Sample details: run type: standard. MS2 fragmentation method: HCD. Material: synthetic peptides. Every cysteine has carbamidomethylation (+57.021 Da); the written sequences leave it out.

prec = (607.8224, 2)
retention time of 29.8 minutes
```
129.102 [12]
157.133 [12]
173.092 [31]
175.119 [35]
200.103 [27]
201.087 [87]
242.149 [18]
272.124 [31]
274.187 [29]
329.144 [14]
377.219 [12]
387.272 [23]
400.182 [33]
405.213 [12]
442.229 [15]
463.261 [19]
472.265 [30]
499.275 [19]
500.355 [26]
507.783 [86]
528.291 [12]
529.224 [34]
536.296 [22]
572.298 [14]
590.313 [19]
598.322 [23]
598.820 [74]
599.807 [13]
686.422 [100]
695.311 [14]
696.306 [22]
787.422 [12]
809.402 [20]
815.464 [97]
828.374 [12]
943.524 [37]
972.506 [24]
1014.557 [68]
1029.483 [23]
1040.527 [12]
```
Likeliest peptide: AEAQEGELLVR (99%)
Modified residues: none
Theoretical neutral mass: 1213.6303 Da
Stretches of unproven order: G6-E7
Labelled peaks: a2 173.092 | y1 175.119 | internal AQ 200.103 | b2 201.087 | b3 272.124 | y2 274.187 | internal EAQ 329.144 | y3 387.272 | b4 400.182 | y8-H2O^2 463.261 | y8^2 472.265 | y4 500.355 | y9^2 507.783 | b5 529.224 | y10^2 572.298 | prec-H2O^2 598.820 | y6 686.422 | y7 815.464 | b8 828.374 | y8 943.524 | y9 1014.557 | b10 1040.527